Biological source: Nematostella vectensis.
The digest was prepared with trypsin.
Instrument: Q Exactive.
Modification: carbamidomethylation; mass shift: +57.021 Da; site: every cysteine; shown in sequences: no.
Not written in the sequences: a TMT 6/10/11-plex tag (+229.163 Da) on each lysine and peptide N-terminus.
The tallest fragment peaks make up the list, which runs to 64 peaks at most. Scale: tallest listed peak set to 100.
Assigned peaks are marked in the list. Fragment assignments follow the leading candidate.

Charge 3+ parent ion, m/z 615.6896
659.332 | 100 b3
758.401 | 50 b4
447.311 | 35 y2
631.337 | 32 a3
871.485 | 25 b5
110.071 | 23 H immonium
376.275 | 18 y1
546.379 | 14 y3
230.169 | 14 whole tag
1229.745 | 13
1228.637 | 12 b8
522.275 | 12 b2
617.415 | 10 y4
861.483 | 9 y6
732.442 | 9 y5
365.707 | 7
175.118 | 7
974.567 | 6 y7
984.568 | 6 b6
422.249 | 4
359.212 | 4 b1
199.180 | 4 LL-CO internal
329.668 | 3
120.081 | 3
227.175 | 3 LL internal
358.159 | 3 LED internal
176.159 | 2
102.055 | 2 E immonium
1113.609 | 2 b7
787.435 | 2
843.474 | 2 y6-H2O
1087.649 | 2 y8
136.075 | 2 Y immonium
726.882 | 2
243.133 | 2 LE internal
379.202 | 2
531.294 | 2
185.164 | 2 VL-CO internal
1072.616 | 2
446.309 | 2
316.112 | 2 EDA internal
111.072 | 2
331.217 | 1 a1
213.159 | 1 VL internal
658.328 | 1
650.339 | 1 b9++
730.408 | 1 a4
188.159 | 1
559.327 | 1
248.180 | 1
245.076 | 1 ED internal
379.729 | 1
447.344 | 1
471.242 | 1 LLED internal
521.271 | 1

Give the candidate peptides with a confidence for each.
1. EYHVLLEDAVAK - very strong, 99%